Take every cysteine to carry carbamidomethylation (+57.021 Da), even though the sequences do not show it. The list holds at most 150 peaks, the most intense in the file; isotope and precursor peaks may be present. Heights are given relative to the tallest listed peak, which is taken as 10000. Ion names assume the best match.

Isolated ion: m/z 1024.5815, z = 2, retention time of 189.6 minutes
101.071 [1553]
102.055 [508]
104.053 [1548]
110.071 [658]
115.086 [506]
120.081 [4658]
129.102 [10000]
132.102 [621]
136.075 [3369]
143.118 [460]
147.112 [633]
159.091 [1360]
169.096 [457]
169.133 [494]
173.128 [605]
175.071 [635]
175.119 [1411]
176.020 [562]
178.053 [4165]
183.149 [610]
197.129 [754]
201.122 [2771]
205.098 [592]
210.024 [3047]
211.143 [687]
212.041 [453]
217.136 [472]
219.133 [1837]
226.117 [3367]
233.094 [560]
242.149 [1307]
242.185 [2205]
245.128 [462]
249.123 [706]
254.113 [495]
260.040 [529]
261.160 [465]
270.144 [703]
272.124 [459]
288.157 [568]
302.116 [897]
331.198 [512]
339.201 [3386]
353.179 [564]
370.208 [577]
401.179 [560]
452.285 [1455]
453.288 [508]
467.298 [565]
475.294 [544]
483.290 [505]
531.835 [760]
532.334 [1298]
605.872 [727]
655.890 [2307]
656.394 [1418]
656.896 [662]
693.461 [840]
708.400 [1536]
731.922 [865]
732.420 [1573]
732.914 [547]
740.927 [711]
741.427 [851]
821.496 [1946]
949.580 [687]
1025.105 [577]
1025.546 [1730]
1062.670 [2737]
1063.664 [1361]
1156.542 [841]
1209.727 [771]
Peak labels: 132.102 -> y1, 219.133 -> y2, 242.185 -> b2, 467.298 -> b4, 693.461 -> b6, 949.580 -> b8, 1062.670 -> b9, 531.835 -> b9++, 1209.727 -> b10, 655.890 -> b11++, 201.122 -> y2-H2O, 288.157 -> y3-H2O, 740.927 -> b13-H2O++, 741.427 -> b13-NH3++, 339.201 -> internal IPQ, 370.208 -> internal LQQ, 452.285 -> internal IPQI, 483.290 -> internal QILQ, 708.400 -> internal PQILQQ, 101.071 -> imm. Q, 104.053 -> imm. M, 120.081 -> imm. F, 453.288 -> internal IPQI 13C, 656.394 -> b11++ 13C, 656.896 -> b11++ 13C2, 1063.664 -> b9 13C
Proposed peptide: KIPQILQQIFTSTMLSSI 90%
Molecular formula: C93H158N22O27S
Monoisotopic mass: 2047.1387 Da
Precursor mass error: +4.7 ppm
Backbone bonds with an ion: 9 of 17
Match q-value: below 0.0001
Protein match: von Willebrand factor A domain-containing protein 8 (Vwa8, Q8CC88)
Stretches of unproven order: K1-I2, P3-Q4, S12-S16

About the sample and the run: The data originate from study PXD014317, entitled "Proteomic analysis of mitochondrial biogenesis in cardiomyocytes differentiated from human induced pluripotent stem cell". Species in the dataset: Homo sapiens and Mus musculus. Conditions of this sample: material: heart; time: adult (90 days); extract: mitochondria-enriched protein extract. Digestion protease: trypsin. Acquired on Q Exactive.